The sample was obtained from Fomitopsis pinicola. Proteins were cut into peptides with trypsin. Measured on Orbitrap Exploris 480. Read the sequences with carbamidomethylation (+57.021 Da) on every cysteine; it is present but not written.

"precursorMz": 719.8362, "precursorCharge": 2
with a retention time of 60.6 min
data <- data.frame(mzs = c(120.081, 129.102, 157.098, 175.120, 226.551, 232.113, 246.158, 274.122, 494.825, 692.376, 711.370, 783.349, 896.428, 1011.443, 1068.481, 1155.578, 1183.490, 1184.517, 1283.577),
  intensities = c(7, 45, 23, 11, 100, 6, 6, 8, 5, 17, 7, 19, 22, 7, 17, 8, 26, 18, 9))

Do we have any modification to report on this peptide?
No, nothing to report.

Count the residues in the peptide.
Length: 13 residues.

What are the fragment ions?
120.08 Imm-F | 129.10 a2 | 157.10 b2 | 175.12 y1 | 246.16 y2 | 274.12 LC internal | 783.35 y6 | 896.43 y7 | 1011.44 y8 | 1068.48 y9 | 1183.49 y10

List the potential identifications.
GVVDGDLCETFAR 99%

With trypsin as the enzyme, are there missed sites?
Missed cleavages: none.

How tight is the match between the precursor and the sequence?
The m/z calculates to 719.8352, so the error is +1.4 ppm.

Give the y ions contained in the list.
y1, y2, y6, y7, y8, y9 and y10.